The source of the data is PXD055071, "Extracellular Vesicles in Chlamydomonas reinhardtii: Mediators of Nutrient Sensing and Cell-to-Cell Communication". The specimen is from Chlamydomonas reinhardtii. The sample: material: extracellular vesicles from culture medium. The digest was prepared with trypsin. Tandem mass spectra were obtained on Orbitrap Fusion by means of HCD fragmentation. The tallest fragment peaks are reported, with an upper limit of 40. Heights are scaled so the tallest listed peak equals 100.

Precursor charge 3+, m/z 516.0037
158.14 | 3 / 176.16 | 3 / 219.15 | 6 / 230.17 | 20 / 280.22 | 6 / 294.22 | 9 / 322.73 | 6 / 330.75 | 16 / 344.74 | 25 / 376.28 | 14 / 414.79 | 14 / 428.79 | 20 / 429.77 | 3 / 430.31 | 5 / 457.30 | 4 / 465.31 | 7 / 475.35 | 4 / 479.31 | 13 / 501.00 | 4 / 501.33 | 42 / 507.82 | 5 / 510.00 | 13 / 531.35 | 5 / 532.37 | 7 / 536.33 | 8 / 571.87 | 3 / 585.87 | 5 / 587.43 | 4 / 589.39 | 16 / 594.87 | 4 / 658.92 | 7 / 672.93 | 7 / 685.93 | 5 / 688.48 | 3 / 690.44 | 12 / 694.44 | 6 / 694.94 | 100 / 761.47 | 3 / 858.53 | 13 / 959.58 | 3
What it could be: {"[TMT6plex]-K[TMT6plex]TPATGGVK[TMT6plex]": "99%"}
Modifications: a TMT 6/10/11-plex tag on the N-terminus, a TMT 6/10/11-plex tag on K1 and a TMT 6/10/11-plex tag on K9; Chemical formula: C61[13C]12H127N14[15N]3O18; Theoretical neutral mass: 1544.9859 Da; Neutral mass: 1544.989 Da
Identified fragments:
ion	m/z
y1+ +K[TMT6plex]	376.28
y2+ +V	475.35
y3+ +G	532.37
y4+ +G	589.39
y5+ +T	690.44
y6+ +A	761.47
y7+ +P	858.53
y7++	429.77
y8+ +T	959.58
b1+ +[TMT6plex]-K[TMT6plex]	587.43
b1++	294.22
b2+ +T	688.48
b2++	344.74
b4++ +PA	428.79
b5++ +T	479.31
b6++ +G	507.82
b7++ +G	536.33
b8++ +V	585.87
precursor-H2O+++	510.00
cleaved tag	230.17